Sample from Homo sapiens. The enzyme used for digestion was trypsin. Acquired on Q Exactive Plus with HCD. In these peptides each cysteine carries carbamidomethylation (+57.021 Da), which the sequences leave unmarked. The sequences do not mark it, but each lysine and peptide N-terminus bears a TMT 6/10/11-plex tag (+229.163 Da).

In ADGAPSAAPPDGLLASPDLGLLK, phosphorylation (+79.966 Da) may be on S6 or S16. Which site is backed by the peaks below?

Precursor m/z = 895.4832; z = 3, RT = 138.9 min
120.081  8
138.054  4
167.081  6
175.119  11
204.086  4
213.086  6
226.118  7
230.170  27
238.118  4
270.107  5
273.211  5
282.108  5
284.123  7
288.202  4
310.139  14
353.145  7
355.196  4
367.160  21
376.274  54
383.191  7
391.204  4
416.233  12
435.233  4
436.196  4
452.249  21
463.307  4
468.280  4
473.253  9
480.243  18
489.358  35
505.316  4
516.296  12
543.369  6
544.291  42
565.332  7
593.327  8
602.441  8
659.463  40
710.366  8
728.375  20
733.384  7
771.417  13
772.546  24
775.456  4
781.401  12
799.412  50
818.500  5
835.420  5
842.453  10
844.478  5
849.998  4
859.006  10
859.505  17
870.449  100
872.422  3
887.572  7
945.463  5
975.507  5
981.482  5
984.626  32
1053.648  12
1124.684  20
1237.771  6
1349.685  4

The fragment evidence, b6 at 728.375, b7 at 799.412 and b8 at 870.449, agrees with S16 but not with S6. The residue carrying it is S16: ADGAPSAAPPDGLLAS[Phospho]PDLGLLK.

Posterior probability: 99%
Peaks accounted for: 213.086 [internal PD], 226.118 [internal GAP], 230.170 [intact tag], 270.107 [internal PDG], 273.211 [a1], 310.139 [internal PPD], 367.160 [internal PPDG], 376.274 [y1], 383.191 [internal PDGL], 416.233 [b2], 473.253 [b3], 480.243 [internal PPDGL], 489.358 [y2], 516.296 [a4], 544.291 [b4], 593.327 [internal PPDGLL], 602.441 [y3], 659.463 [y4], 710.366 [b6-H2O], 728.375 [b6], 771.417 [a7], 772.546 [y5], 781.401 [b7-H2O], 799.412 [b7], 842.453 [a8], 859.006 [y15-H3PO4^2], 859.505 [y15-H3PO4^2 isotope], 870.449 [b8], 887.572 [y6], 984.626 [y7], 1053.648 [y8-H3PO4], 1124.684 [y9-H3PO4], 1237.771 [y10-H3PO4], 1349.685 [b13]